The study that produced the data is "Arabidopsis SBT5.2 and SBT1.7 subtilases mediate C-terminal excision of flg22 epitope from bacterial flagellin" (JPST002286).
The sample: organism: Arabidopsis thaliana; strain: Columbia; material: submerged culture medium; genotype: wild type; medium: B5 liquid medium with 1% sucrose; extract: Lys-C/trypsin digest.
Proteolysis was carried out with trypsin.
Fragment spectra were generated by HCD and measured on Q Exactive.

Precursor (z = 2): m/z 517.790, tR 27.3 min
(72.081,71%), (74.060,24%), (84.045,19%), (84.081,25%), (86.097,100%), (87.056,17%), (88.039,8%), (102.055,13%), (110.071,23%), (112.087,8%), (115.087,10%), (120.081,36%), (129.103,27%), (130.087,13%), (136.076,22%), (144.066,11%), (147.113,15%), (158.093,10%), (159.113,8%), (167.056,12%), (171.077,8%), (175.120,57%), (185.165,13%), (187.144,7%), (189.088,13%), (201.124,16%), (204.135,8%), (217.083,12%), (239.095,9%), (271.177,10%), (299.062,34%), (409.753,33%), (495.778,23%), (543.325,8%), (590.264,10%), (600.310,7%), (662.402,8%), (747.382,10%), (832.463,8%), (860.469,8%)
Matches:
* TDRNLFLR, firm
Mods: none; Chemical formula: C45H75N15O13; Matched intensity: 47%; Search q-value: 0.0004; Measured neutral mass: 1033.565 Da; Order not shown by the fragments: T1-D2, N4-L5
Interpreted peaks: 74.060 a1, 86.097 immonium L/I, 87.056 immonium N, 88.039 immonium D, 112.087 immonium R-NH3, 120.081 immonium F, 158.093 y1-NH3, 175.120 y1, 189.088 a2, 217.083 b2, 271.177 y2-NH3, 409.753 y6 2+, 600.310 b5, 662.402 y5, 747.382 b6, 860.469 b7